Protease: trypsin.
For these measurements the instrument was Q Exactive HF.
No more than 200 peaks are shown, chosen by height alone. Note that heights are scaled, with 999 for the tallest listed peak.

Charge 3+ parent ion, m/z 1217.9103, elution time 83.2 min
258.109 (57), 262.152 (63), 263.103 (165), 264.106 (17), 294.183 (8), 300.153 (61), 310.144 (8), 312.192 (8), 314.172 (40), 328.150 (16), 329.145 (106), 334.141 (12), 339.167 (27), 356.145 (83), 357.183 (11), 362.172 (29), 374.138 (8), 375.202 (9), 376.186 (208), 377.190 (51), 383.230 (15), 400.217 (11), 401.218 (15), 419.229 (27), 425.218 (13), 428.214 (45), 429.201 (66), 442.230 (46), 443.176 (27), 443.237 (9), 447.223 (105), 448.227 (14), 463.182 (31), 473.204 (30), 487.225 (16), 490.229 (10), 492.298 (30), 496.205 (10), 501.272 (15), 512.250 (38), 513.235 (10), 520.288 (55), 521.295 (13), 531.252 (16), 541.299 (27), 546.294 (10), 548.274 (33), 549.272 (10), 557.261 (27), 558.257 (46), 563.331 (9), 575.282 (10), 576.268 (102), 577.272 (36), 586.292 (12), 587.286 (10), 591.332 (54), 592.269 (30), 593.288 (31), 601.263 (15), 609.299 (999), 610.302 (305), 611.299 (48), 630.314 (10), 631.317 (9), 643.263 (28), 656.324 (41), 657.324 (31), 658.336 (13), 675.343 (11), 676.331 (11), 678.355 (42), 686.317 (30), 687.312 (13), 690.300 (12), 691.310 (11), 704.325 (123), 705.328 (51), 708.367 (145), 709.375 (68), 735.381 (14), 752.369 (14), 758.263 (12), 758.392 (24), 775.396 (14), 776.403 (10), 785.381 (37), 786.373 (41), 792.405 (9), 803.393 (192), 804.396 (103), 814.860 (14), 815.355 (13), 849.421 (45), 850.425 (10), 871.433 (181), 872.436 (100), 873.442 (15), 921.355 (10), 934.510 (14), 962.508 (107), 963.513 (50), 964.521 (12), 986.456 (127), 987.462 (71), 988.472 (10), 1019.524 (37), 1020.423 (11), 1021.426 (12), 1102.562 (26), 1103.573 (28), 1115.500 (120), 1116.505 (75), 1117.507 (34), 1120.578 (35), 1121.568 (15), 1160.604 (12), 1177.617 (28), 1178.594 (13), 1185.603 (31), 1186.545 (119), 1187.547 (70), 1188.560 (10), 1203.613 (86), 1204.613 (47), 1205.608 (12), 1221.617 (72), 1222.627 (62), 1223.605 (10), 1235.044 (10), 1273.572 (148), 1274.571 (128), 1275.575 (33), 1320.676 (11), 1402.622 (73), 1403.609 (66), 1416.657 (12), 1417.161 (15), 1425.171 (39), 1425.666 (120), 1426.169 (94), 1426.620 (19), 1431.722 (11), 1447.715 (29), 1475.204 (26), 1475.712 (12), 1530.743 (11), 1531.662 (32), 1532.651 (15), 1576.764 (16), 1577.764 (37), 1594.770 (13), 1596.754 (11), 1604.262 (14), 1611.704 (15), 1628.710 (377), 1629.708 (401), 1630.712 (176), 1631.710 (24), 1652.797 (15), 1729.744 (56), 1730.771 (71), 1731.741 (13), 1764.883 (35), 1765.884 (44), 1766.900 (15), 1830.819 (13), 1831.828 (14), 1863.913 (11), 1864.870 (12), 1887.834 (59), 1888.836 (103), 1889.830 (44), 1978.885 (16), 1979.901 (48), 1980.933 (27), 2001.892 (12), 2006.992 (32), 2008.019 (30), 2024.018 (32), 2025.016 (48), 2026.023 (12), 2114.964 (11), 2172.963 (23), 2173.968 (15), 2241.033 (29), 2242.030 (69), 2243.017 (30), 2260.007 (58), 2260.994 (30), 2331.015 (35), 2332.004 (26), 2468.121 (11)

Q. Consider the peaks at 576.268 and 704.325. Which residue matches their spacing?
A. The gap amounts to 128.057; the matching residue is glutamine (Q) at residue mass 128.059.

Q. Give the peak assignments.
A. 262.152 = y2 | 425.218 = y3 | 512.250 = y4 | 609.299 = y5 | 708.367 = y6 | 871.433 = y7 | 986.456 = y8 | 1115.500 = y9 | 558.257 = y9++ | 1186.545 = y10 | 1273.572 = y11 | 1402.622 = y12 | 1531.662 = y13 | 1628.710 = y14 | 814.860 = y14++ | 1729.744 = y15 | 1830.819 = y16 | 1887.834 = y17 | 2114.964 = y20 | 1425.171 = y28++ | 263.103 = b2 | 376.186 = b3 | 447.223 = b4 | 576.268 = b5 | 704.325 = b6 | 803.393 = b7 | 1185.603 = b11 | 1594.770 = b16 | 1764.883 = b18 | 2024.018 = b21 | 592.269 = y5-NH3 | 1611.704 = y14-NH3 | 2241.033 = y22-H2O | 1416.657 = y28-NH3++ | 686.317 = b6-H2O | 687.312 = b6-NH3 | 785.381 = b7-H2O | 786.373 = b7-NH3 | 1576.764 = b16-H2O | 1577.764 = b16-NH3 | 2006.992 = b21-NH3 | 1730.771 = b34-NH3++ | 419.229 = a4 | 548.274 = a5 | 676.331 = a6 | 775.396 = a7 | 258.109 = internal EQ | 294.183 = internal PLT-H2O | 312.192 = internal PLT | 314.172 = internal LAE | 328.150 = internal TPE | 329.145 = internal AEQ | 356.145 = internal PEE | 383.230 = internal PLTA | 428.214 = internal AEQV | 429.201 = internal DLAE | 442.230 = internal LAEQ | 443.176 = internal PEES | 520.288 = internal PLTAH | 643.263 = internal PEESAE | 264.106 = b2 13C | 377.190 = b3 13C | 443.237 = internal LAEQ 13C | 448.227 = b4 13C | 521.295 = internal PLTAH 13C | 549.272 = a5 13C | 577.272 = b5 13C | 610.302 = y5 13C | 705.328 = b6 13C | 709.375 = y6 13C | 776.403 = a7 13C | 804.396 = b7 13C | 815.355 = y14++ 13C | 872.436 = y7 13C | 873.442 = y7 13C2 | 987.462 = y8 13C | 988.472 = y8 13C2 | 1116.505 = y9 13C | 1117.507 = y9 13C2 | 1187.547 = y10 13C | 1188.560 = y10 13C2 | 1274.571 = y11 13C | 1275.575 = y11 13C2 | 1417.161 = y28-NH3++ 13C | 1425.666 = y28++ 13C | 1426.169 = y28++ 13C2 | 1629.708 = y14 13C | 1630.712 = y14 13C2 | 1631.710 = y14 13C3 | 1765.884 = b18 13C | 1766.900 = b18 13C2 | 1831.828 = y16 13C | 1888.836 = y17 13C | 1889.830 = y17 13C2 | 2025.016 = b21 13C | 2026.023 = b21 13C2 | 2242.030 = y22-H2O 13C | 2243.017 = y22-H2O 13C2

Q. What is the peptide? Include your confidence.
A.
1) FDLAEQVPLTAHASGGGIGTTPEESAEDYVPSYSR (confidence 0.99)

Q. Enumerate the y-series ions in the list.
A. y2, y3, y4, y5, y6, y7, y8, y9, y10, y11, y12, y13, y14, y15, y16, y17, y20 and y28.